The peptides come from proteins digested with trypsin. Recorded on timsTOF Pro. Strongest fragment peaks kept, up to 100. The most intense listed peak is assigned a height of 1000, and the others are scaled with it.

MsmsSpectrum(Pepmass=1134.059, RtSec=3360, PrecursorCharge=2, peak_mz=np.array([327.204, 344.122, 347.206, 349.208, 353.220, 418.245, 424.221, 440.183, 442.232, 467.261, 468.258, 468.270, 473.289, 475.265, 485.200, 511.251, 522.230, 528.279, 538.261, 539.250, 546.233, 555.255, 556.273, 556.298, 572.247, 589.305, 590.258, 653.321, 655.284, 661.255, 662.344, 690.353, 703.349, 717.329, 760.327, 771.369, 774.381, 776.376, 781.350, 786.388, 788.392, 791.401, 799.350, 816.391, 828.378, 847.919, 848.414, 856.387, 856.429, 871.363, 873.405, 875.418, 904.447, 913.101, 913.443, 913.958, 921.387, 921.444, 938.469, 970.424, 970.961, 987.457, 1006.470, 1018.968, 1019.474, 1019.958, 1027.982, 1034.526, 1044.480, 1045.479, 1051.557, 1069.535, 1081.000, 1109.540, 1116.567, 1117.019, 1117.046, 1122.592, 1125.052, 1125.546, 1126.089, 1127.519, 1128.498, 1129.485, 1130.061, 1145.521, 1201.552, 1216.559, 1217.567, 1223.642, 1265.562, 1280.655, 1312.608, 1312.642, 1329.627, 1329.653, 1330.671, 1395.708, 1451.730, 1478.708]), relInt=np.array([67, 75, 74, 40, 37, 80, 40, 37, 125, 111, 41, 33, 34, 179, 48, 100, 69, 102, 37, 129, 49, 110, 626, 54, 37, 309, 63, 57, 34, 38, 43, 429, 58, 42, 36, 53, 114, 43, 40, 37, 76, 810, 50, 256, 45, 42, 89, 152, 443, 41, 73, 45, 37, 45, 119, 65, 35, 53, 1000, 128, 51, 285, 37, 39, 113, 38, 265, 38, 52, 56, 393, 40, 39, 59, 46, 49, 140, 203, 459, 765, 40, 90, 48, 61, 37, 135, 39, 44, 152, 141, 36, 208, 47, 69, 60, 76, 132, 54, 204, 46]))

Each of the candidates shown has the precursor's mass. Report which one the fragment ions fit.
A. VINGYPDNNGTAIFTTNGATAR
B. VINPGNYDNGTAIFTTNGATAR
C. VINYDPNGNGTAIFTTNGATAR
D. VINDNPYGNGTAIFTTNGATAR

Answer: D

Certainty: 0.99
Peak identities:
y_3 +TAR	347.206
y_4 +A	418.245
y_5 +G	475.265
y_6 +N	589.305
y_7 +T	690.353
y_8 +T	791.401
y_9 +F	938.469
y_10 +I	1051.557
y_11 +A	1122.592
y_12 +T	1223.642
y_13 +G	1280.655
y_15 +GN	1451.730
y_17++ +PY	856.429
y_18++ +N	913.443
y_19++ +D	970.961
y_20++ +N	1027.982
b_3 +VIN	327.204
b_4 +D	442.232
b_5 +N	556.273
b_6 +P	653.321
b_7 +Y	816.391
b_8 +G	873.405
b_9 +N	987.457
b_10 +G	1044.480
b_11 +T	1145.521
b_12 +A	1216.559
b_13 +I	1329.653
y_8-NH3	774.381
y_9-NH3	921.444
y_10-NH3	1034.526
y_17-NH3++	847.919
y_18-H2O++	904.447
y_20-H2O++	1018.968
y_20-NH3++	1019.474
b_4-H2O	424.221
b_5-H2O	538.261
b_5-NH3	539.250
b_8-NH3	856.387
b_9-NH3	970.424
b_11-H2O	1127.519
b_11-NH3	1128.498
b_13-NH3	1312.608
a_5	528.279
a_7	788.392
parent-H2O++	1125.052
parent-NH3++	1125.546
internal NDN	344.122
internal PYGNGT	590.258
b_10 isotope	1045.479